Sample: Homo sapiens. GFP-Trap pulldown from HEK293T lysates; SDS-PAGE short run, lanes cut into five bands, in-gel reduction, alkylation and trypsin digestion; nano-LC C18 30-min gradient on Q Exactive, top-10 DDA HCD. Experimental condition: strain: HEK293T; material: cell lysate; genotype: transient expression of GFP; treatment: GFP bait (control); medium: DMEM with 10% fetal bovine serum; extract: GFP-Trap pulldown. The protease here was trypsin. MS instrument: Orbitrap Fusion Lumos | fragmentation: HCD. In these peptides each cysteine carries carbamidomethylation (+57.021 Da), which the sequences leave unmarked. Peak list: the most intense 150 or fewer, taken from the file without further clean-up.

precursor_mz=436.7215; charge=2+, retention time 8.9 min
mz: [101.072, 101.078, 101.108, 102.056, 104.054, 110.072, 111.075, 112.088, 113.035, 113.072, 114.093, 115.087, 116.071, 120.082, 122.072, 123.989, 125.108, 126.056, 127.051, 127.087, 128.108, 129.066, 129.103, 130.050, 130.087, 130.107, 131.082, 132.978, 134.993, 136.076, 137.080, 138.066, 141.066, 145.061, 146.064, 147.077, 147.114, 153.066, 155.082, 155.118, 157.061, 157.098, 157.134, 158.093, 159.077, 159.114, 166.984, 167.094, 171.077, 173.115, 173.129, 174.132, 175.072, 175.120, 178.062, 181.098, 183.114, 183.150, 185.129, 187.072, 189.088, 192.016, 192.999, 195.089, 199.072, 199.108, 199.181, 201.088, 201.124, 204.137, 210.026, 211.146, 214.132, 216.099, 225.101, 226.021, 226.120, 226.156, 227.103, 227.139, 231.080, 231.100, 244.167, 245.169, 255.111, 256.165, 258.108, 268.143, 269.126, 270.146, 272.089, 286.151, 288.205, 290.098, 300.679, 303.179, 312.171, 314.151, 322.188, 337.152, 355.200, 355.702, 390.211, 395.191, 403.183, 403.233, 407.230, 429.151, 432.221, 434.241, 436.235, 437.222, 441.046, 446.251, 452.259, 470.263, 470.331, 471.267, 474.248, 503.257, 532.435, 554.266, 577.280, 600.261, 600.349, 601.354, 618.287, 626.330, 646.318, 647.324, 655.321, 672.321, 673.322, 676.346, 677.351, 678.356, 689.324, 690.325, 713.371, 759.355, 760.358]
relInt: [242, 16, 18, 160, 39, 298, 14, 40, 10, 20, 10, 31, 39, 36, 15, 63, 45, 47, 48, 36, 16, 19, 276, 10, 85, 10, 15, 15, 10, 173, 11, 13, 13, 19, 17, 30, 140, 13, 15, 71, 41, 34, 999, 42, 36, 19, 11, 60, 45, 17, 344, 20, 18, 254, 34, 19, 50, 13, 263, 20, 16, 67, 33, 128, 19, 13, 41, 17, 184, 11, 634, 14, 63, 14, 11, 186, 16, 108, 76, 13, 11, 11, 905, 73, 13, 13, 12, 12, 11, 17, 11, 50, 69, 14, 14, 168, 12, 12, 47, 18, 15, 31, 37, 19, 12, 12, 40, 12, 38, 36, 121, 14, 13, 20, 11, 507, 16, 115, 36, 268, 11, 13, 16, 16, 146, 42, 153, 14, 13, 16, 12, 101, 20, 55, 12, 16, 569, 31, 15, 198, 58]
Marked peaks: y1 +K at 147.114, y2 +P at 244.167, y4 +PE at 470.263, y6 +SD at 672.321, y7 +S at 759.355, b2 +LS at 201.124, b4 +SD at 403.183, y1-H2O at 129.103, y1-NH3 at 130.087, y2-H2O at 226.156, y2-NH3 at 227.139, y3-H2O at 355.200, b2-H2O at 183.114, b3-H2O at 270.146, a2 at 173.129, int(SSD-H2O) at 272.089, int(SSD) at 290.098, K immonium at 101.108, E immonium at 102.056, y1-H2O iso1 at 130.107, a2 iso1 at 174.132, y2 iso1 at 245.169, y4 iso1 at 471.267, y6 iso1 at 673.322, y7 iso1 at 760.358
Proposed sequence: LSSDPEPK (very high, 99%)
Modified residues: none
Elemental formula: C37H61N9O15
Intensity explained: 33%
Cleavages seen: 5 of 7
Protein: Protein RRP5 homolog (PDCD11, Q14690)
Location: 612-619
Organism: Homo sapiens
Observed mass: 871.428 Da
Order not fixed by the main ion series: S3-D4, P5-E6